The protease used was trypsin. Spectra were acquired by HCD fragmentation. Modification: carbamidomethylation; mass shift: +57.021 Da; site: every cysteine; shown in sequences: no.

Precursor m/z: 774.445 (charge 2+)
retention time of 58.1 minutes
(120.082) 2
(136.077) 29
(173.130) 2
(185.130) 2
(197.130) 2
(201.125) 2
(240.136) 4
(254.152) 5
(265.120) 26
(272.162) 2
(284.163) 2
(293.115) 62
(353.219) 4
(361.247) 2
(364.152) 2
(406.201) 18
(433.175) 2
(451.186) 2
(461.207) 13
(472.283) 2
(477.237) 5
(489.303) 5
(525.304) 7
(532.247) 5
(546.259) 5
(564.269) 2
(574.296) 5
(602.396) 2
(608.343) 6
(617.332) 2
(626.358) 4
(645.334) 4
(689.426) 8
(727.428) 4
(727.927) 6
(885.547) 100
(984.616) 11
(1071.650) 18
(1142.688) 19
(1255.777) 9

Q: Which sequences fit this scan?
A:
* YEIASVPVSLQTLK, probability 99%

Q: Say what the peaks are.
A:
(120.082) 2 ?
(136.077) 29 imm Y
(173.130) 2 internal-SL-CO
(185.130) 2 internal-IA
(197.130) 2 internal-VP
(201.125) 2 internal-SL
(240.136) 4 ?
(254.152) 5 internal-IAS-H2O
(265.120) 26 a2
(272.162) 2 internal-IAS
(284.163) 2 internal-SVP
(293.115) 62 b2
(353.219) 4 ?
(361.247) 2 y3
(364.152) 2 ?
(406.201) 18 b3
(433.175) 2 ?
(451.186) 2 ?
(461.207) 13 ?
(472.283) 2 y4-NH3
(477.237) 5 b4
(489.303) 5 y4
(525.304) 7 internal-PVSLQ
(532.247) 5 ?
(546.259) 5 b5-H2O
(564.269) 2 b5
(574.296) 5 ?
(602.396) 2 y5
(608.343) 6 ?
(617.332) 2 ?
(626.358) 4 internal-PVSLQT
(645.334) 4 b6-H2O
(689.426) 8 y6
(727.428) 4 ?
(727.927) 6 ?
(885.547) 100 y8
(984.616) 11 y9
(1071.650) 18 y10
(1142.688) 19 y11
(1255.777) 9 y12

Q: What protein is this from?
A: WD repeat-containing protein WRAP73 (WRAP73, Q9P2S5), residues 308 to 321.